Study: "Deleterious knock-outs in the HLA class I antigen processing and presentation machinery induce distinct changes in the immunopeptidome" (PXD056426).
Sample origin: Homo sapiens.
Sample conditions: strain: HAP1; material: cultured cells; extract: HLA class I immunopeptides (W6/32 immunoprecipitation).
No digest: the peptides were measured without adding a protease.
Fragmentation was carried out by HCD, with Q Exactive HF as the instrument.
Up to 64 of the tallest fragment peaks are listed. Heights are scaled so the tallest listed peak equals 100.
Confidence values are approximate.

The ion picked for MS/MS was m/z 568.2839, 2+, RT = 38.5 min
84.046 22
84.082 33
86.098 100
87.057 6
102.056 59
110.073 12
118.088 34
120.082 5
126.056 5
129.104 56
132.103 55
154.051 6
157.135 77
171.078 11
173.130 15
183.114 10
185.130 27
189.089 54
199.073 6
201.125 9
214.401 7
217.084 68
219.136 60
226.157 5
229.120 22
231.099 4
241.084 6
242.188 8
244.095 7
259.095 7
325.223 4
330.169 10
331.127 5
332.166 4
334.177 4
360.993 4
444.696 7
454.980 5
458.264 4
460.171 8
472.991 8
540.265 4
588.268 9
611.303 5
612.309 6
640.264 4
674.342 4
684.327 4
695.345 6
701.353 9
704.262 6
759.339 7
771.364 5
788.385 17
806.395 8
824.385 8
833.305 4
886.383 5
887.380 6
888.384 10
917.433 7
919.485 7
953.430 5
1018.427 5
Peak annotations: {"132.103": "y1 +L", "219.136": "y2 +S", "806.395": "y7", "919.485": "y8 +L", "217.084": "b2 +SE", "330.169": "b3 +L", "458.264": "b4 +K", "674.342": "b6 +SE", "788.385": "b7 +N", "917.433": "b8 +E", "201.125": "y2-H2O", "199.073": "b2-H2O", "771.364": "b7-NH3", "189.089": "a2", "242.188": "int(LK)", "244.095": "int(EN)", "331.127": "int(SEN)", "460.171": "int(SENE)", "84.046": "Imm-E-H2O", "84.082": "Imm-K-NH3", "86.098": "Imm-L/I", "87.057": "Imm-N", "102.056": "Imm-E"}
Matches:
- SELKSENESL | 98%
PTMs: none
Elemental formula: C46H78N12O21
Species: Homo sapiens
Measured neutral mass: 1134.553 Da